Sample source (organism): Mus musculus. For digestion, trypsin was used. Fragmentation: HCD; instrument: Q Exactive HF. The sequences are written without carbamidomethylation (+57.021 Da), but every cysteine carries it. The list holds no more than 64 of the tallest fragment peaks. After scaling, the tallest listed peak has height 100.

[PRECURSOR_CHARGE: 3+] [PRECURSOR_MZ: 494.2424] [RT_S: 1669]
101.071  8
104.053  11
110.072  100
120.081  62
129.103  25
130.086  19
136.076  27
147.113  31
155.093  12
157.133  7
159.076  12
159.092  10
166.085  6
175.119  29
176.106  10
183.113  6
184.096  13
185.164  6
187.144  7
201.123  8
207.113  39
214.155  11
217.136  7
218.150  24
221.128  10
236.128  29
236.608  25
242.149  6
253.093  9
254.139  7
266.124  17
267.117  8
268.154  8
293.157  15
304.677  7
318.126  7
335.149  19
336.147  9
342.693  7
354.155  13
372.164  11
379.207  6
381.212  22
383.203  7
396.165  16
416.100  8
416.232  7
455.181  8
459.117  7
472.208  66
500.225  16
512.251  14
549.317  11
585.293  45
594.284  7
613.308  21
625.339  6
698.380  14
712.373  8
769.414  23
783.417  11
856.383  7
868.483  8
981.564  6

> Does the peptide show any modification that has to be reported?
Yes; succinylation on K4.

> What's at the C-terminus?
Lysine, K.

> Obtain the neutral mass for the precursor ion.
1479.705 Da, from (m/z − 1.00728) × 3.

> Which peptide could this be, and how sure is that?
LDHK[+100.0160]FDLMYAK
Probability correct: 0.99
Also possible: -

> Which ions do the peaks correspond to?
{"y1": 147.11, "y2": 218.15, "y3": 381.21, "y4": 512.25, "y5": 625.34, "b4": 594.28, "b6": 856.38, "y1-H2O": 129.10, "y1-NH3": 130.09, "a2": 201.12, "imm M": 104.05, "imm H": 110.07, "imm F": 120.08, "imm Y": 136.08}
Likely interfering peptide: SFHQLVALLHCR (3+), giving y1 175.12, y2 335.15, b3 372.16, y3 472.21, b4 500.23, y4 585.29, b5 613.31, y5 698.38, b6 712.37, y6 769.41, b7 783.42, y7 868.48, y8 981.56